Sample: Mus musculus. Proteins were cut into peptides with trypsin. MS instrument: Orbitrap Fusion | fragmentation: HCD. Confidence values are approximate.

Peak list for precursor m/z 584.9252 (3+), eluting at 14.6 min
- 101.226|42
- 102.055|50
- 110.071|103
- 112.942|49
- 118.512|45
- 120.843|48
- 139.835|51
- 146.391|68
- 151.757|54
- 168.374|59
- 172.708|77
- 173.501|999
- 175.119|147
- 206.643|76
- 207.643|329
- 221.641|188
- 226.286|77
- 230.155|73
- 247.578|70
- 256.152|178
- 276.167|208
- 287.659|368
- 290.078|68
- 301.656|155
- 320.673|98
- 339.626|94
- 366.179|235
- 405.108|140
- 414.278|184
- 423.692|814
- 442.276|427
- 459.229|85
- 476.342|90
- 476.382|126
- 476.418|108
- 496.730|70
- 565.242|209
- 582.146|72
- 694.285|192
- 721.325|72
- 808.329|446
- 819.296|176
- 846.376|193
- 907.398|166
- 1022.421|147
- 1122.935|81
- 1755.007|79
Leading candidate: [TMTpro]-HC[Carbamidomethyl]EDVNEC[Carbamidomethyl]ETR [99%]
Theoretical neutral mass: 1751.7528 Da | Mass error: +0.6 ppm | Share of listed intensity explained: 51% | Bond coverage: 9 of 10 | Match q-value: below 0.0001 | Organism: Mus musculus | Order not shown by the fragments: C8-E9
Assignments:
- 101.226|42 <none>
- 102.055|50 <imm. E>
- 110.071|103 <imm. H>
- 112.942|49 <none>
- 118.512|45 <none>
- 120.843|48 <none>
- 139.835|51 <none>
- 146.391|68 <none>
- 151.757|54 <none>
- 168.374|59 <none>
- 172.708|77 <none>
- 173.501|999 <none>
- 175.119|147 <y1>
- 206.643|76 <none>
- 207.643|329 <none>
- 221.641|188 <b1 2+>
- 226.286|77 <none>
- 230.155|73 <none>
- 247.578|70 <none>
- 256.152|178 <none>
- 276.167|208 <y2>
- 287.659|368 <none>
- 290.078|68 <none>
- 301.656|155 <b2 2+>
- 320.673|98 <none>
- 339.626|94 <none>
- 366.179|235 <b3 2+>
- 405.108|140 <int C[Carbamidomethyl]ED>
- 414.278|184 <a1>
- 423.692|814 <b4 2+>
- 442.276|427 <b1>
- 459.229|85 <none>
- 476.342|90 <none>
- 476.382|126 <none>
- 476.418|108 <none>
- 496.730|70 <none>
- 565.242|209 <y4>
- 582.146|72 <none>
- 694.285|192 <y5>
- 721.325|72 <none>
- 808.329|446 <y6>
- 819.296|176 <none>
- 846.376|193 <b4>
- 907.398|166 <y7>
- 1022.421|147 <y8>
- 1122.935|81 <none>
- 1755.007|79 <none>